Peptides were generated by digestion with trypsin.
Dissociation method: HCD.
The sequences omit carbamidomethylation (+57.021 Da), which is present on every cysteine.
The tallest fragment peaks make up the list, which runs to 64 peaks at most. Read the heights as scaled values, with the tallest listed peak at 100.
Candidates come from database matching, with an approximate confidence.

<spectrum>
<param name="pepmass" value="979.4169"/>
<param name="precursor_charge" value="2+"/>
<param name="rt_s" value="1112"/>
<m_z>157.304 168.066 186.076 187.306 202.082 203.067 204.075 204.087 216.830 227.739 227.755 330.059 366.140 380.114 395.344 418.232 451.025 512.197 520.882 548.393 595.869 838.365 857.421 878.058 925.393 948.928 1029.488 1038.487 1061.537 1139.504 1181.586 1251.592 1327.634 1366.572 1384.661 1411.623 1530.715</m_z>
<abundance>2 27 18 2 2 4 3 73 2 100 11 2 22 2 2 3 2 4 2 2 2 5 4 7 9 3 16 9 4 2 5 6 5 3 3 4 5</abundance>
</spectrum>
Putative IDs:
  NSGNSSCGGVISSSSSNNSR, probability 90%
Modified residues: only the fixed ones
Monoisotopic mass: 1956.8192 Da
Explained intensity: 9%
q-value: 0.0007
Labelled peaks: 202.082 [b2] | 838.365 [y8] | 925.393 [y9] | 1038.487 [y10] | 1251.592 [y13] | 1411.623 [y14]